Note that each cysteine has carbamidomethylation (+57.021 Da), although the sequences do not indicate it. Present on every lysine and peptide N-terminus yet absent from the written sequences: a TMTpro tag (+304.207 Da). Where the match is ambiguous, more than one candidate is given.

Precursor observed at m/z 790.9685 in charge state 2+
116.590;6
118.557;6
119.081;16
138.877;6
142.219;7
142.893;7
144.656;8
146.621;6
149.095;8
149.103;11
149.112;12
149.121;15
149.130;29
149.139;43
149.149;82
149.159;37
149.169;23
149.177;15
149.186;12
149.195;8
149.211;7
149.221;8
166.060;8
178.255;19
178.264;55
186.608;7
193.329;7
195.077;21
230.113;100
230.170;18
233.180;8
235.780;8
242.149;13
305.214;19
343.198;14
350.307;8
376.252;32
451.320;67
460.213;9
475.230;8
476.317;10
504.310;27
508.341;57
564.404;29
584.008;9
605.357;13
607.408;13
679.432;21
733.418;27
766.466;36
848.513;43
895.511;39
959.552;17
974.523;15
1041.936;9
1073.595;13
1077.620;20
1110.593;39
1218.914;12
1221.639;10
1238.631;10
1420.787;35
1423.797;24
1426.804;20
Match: AQTQGPSVGK, probability 99%
Modifications: only the fixed ones; Mass error: +2.9 ppm; Bond coverage: 7 of 9; Organism: Mus musculus
Peak annotations: 305.214 = whole tag, 376.252 = b1, 451.320 = y1, 476.317 = a2, 504.310 = b2, 508.341 = y2, 605.357 = b3, 607.408 = y3, 733.418 = b4, 848.513 = y6, 959.552 = y7-NH3, 974.523 = b7, 1073.595 = b8, 1077.620 = y8

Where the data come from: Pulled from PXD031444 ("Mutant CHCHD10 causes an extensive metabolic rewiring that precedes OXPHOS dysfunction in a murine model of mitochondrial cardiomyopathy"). Origin (species): Mus musculus. The sample: material: heart. Proteins were cut into peptides with trypsin. The measurements used Orbitrap Fusion Lumos as the mass spectrometer and HCD for fragmentation.